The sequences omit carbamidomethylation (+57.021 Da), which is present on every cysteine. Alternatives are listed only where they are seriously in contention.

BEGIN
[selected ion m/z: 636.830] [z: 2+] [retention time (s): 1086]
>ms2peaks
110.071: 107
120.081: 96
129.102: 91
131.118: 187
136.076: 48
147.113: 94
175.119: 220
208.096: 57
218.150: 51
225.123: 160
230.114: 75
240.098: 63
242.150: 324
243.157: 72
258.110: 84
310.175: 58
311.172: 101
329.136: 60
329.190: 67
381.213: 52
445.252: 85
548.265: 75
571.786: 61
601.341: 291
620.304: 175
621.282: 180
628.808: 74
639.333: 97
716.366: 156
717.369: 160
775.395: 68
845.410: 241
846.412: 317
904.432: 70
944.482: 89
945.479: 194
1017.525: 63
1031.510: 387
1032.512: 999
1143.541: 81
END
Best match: LQSVEDGVQAAR
Confidence in the match: 99%
Could also be: none
Modified residues: none
Chemical formula: C52H89N17O20
Intensity explained: 35%
Bond coverage: 7 of 11
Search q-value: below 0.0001
Marked peaks: y1 175.119, y4 445.252, y6 601.341, y7 716.366, y8 845.410, y9 944.482, y10 1031.510, b2 242.150, b2-NH3 225.123, b3-H2O 311.172

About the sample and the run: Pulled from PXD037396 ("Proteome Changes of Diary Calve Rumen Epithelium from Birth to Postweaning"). Sample species: Bos taurus. Sample conditions: strain: Holstein; material: rumen epithelium. Digested with trypsin. Fragmentation by HCD; spectra measured on Q Exactive HF.